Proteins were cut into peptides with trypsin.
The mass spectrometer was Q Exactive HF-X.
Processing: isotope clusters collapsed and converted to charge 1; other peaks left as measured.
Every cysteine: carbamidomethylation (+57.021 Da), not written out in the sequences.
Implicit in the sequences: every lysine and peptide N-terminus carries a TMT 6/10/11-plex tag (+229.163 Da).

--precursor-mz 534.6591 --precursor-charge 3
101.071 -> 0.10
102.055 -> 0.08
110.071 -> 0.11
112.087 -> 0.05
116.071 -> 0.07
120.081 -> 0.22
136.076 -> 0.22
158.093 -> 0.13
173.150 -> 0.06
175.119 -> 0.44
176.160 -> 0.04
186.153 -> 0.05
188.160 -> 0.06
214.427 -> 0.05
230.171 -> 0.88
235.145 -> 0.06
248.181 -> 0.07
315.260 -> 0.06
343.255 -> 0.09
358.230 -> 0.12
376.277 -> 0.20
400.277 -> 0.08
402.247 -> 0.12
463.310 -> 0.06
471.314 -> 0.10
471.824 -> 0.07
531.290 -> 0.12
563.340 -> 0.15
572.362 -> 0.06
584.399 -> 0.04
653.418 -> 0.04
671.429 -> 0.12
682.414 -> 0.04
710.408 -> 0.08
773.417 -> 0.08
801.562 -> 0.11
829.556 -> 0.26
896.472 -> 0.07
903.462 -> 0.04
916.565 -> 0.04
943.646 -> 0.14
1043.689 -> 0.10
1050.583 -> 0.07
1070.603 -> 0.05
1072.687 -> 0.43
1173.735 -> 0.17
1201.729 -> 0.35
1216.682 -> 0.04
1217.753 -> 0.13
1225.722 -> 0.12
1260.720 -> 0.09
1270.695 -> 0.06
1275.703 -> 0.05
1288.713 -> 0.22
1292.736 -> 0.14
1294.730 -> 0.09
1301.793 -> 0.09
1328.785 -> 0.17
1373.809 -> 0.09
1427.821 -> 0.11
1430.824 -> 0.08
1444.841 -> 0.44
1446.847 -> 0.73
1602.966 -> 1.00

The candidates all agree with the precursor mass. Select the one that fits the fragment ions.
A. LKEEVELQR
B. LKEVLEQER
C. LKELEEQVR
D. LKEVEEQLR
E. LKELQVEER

C
Count of matched b and y ions: 4 for A, 4 for B, 8 for C, 4 for D and 5 for E.

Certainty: 99%
Ion assignments: [(101.07, "Imm-Q"), (102.06, "Imm-E"), (112.09, "Imm-R-NH3"), (158.09, "y1-NH3+"), (175.12, "y1+"), (230.17, "cleaved tag"), (315.26, "a1+"), (343.26, "b1+"), (402.25, "y3+"), (463.31, "b4-NH3++"), (471.82, "b4++"), (531.29, "y4+"), (773.42, "y6+"), (801.56, "a3+"), (829.56, "b3+"), (1328.79, "b7+")]